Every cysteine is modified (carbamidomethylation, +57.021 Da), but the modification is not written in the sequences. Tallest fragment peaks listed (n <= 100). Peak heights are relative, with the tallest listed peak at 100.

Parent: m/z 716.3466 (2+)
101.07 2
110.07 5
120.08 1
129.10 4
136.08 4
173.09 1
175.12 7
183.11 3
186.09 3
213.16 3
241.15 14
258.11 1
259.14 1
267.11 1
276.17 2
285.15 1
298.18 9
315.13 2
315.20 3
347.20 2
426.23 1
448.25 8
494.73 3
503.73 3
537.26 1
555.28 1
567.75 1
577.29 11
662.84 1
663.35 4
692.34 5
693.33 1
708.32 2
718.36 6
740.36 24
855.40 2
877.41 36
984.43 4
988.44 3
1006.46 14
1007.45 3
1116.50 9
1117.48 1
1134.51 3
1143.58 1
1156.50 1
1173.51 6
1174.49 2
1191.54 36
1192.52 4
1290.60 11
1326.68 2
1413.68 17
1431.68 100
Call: [Formyl]-IVGQEHYETATR
Reliability: 85%
Alternative assignments: none found
Chemical formula: C61H94N18O22 | Mass error: -0.3 ppm | Explained intensity: 86% | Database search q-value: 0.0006 | Species: Sordaria macrospora
What each peak is: Q immonium at 101.07; H immonium at 110.07; Y immonium at 136.08; internal TA at 173.09; y(1) at 175.12; internal GQ at 186.09; a(2) at 213.16; b(2) at 241.15; internal QE at 258.11; y(2)-NH3 at 259.14; internal EH at 267.11; y(2) at 276.17; internal VGQ at 285.15; b(3) at 298.18; internal GQE at 315.13; y(3) at 347.20; b(4) at 426.23; y(4) at 448.25; y(8)-H2O++ at 494.73; y(8)++ at 503.73; b(5)-H2O at 537.26; b(5) at 555.28; y(9)++ at 567.75; y(5) at 577.29; b(6) at 692.34; y(6) at 740.36; b(7) at 855.40; y(7) at 877.41; b(8) at 984.43; y(8)-H2O at 988.44; y(8) at 1006.46; y(9)-H2O at 1116.50; y(9)-NH3 at 1117.48; y(9) at 1134.51; y(10)-H2O at 1173.51; y(10) at 1191.54; y(11) at 1290.60; parent at 1431.68

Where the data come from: The sample was sourced from Sordaria macrospora. The sample: material: mycelium; medium: biomalt maize medium (BMM), liquid; time: 3 days growth; extract: anti-TagRFP-T pulldown, in-gel tryptic digest. The digesting enzyme was trypsin. For these measurements the instrument was Q Exactive HF. Fragments with a clear isotope pattern were recalculated as singly charged ions.